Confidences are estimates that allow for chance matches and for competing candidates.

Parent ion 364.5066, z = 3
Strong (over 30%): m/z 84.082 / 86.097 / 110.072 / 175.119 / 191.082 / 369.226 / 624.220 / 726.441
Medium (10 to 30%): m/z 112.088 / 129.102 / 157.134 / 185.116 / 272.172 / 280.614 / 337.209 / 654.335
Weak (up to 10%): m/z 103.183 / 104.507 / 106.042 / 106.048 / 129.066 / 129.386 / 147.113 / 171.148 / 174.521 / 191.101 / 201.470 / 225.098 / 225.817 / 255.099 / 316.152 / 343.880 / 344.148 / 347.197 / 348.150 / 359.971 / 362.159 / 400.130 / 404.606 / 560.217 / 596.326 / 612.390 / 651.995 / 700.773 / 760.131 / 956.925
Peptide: SHHM(ox)DVPPR [near certain]
Modifications: oxidation on M4 | Chemical formula: C45H70N16O14S | Error: +0.1 ppm | Intensity explained: 41% | Bonds covered: 7 of 8 | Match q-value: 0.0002 | Source protein: Nucleoid-associated protein Lsr2 (lsr3, A0ABY3Z489) | Location: 82-90 | Precursor neutral mass: 1090.498 Da | Order taken from the database: S1-H2
Ion assignments: 110.072 (immonium H) | 112.088 (immonium R-NH3) | 175.119 (y1) | 185.116 (y3++) | 225.098 (b2) | 255.099 (b4++) | 272.172 (y2) | 344.148 (b3-H2O) | 362.159 (b3) | 369.226 (y3) | 400.130 (int HM(ox)D) | 624.220 (b5)

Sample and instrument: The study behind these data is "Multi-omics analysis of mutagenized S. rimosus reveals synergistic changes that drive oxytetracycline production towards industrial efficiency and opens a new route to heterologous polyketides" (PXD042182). This sample is of Streptomyces rimosus subsp. rimosus origin. Experimental condition: material: cells. For digestion, trypsin was used. Mass spectrometer: Q Exactive HF. Note that fragments of known charge are reported as if singly charged.